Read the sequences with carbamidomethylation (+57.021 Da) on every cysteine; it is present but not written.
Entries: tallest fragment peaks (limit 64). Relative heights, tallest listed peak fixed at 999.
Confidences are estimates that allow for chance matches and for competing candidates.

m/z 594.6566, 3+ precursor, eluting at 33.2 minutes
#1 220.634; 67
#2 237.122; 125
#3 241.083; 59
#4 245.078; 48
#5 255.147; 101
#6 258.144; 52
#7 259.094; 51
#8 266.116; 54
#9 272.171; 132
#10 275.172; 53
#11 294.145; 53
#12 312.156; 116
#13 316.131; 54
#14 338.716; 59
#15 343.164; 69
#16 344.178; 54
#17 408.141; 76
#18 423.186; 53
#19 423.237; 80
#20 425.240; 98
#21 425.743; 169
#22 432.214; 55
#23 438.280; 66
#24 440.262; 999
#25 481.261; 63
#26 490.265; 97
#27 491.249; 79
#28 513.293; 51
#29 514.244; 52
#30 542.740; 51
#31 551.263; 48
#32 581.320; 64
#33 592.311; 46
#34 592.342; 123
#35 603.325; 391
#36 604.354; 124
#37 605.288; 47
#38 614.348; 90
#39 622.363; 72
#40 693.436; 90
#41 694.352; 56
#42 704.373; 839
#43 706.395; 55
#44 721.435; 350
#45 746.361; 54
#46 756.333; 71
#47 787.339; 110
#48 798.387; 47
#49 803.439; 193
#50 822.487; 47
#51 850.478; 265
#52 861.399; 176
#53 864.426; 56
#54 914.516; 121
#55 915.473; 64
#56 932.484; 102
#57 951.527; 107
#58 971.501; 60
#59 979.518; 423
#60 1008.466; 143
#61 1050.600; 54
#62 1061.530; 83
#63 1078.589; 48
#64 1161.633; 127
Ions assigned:
y(2) +PR: 272.17
y(4) +PA: 440.26
y(4)(2+): 220.63
y(5) +Y: 603.33
y(6) +T: 704.37
y(7) +V: 803.44
y(8) +E: 932.48
y(9) +E: 1061.53
b(4): 438.28
b(6) +PS: 622.36
b(7) +V: 721.44
b(8) +E: 850.48
b(8)(2+): 425.74
b(9) +E: 979.52
b(9)(2+): 490.27
b(10) +V: 1078.59
y(2)-NH3: 255.15
y(4)-NH3: 423.24
y(6)-NH3(2+): 344.18
b(6)-H2O: 604.35
b(9)-H2O(2+): 481.26
b(11)-H2O: 1161.63
b(11)-H2O(2+): 581.32
a(7): 693.44
a(8): 822.49
a(9): 951.53
a(10): 1050.60
EE-H2O internal: 241.08
EE internal: 259.09
Leading candidate: LRPAPSVEEVTYPAPR
ID confidence: very high, 99%
Elemental formula: C80H128N22O24
Cleavages seen: 9 of 15
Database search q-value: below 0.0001
Residues whose order the peaks leave open: L1-A4, P5-S6, P13-A14, P15-R16

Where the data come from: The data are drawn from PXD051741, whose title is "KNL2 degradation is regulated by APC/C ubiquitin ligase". Material from Arabidopsis thaliana was analysed. Experimental condition: extract: IgG bead affinity purification, in-gel tryptic digest. For digestion, trypsin was used. Recorded on maXis.